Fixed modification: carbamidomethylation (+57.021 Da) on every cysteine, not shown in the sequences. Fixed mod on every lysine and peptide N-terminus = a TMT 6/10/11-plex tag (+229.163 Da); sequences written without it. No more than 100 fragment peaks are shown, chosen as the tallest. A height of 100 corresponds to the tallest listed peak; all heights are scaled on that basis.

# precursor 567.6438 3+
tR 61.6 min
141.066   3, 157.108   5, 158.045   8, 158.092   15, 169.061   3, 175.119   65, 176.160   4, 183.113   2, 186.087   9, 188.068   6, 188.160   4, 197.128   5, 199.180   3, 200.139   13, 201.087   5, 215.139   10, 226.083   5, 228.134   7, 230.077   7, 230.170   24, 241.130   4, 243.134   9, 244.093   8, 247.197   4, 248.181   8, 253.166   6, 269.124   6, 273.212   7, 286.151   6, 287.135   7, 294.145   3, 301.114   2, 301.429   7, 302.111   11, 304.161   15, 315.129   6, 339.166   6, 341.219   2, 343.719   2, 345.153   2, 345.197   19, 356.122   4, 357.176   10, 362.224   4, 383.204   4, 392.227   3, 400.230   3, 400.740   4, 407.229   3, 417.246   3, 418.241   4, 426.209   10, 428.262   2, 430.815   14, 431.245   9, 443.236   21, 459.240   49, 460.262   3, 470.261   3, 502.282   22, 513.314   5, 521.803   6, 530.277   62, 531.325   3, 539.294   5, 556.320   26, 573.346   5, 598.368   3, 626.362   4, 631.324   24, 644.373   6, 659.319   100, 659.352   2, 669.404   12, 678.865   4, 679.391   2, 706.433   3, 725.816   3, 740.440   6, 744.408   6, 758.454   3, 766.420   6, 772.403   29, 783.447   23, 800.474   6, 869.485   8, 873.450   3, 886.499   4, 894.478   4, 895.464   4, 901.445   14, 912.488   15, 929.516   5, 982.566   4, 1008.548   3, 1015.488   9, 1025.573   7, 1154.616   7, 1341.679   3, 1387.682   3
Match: DNAELENLIRER
Confidence: almost certain
Matched intensity: 75%
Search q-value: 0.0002
Observed mass: 1699.910 Da
Identified fragments: y1-18 (157.108), y1-17 (158.092), y1 (175.119), int. NA (186.087), int. NL-28 (200.139), int. AE (201.087), int. EL-28 (215.139), int. EN-18 (226.083), int. NL (228.134), whole tag (230.170), int. EL (243.134), int. EN (244.093), y2-18 (286.151), y2-17 (287.135), y2 (304.161), int. NAE (315.129), int. LEN-18 (339.166), int. NLI (341.219), y5(2+) (343.719), b1 (345.197), int. LEN (357.176), y6-17(2+) (392.227), y6(2+) (400.740), a2 (431.245), y3-17 (443.236), b2 (459.240), y3 (460.262), int. LENL (470.261), a3 (502.282), y8(2+) (521.803), b3 (530.277), y4-17 (556.320), y4 (573.346), a4 (631.324), b4 (659.319), y5-17 (669.404), y11(2+) (678.865), a5 (744.408), b5 (772.403), y6-17 (783.447), y6 (800.474), a6 (873.450), b6 (901.445), y7-17 (912.488), y7 (929.516), b7 (1015.488), y8-17 (1025.573), y9-17 (1154.616)

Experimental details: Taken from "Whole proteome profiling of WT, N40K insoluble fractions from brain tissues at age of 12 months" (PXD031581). Sample source (organism): Mus musculus. Conditions of this sample: run type: fraction series; material: hippocampus; time: 12 months of age; extract: RIPA-insoluble fraction (8 M urea, 2% SDS); tmt mix: wild type and N40K transgenic; fraction: 28. The peptides come from proteins digested with trypsin. Setup: Q Exactive HF, HCD.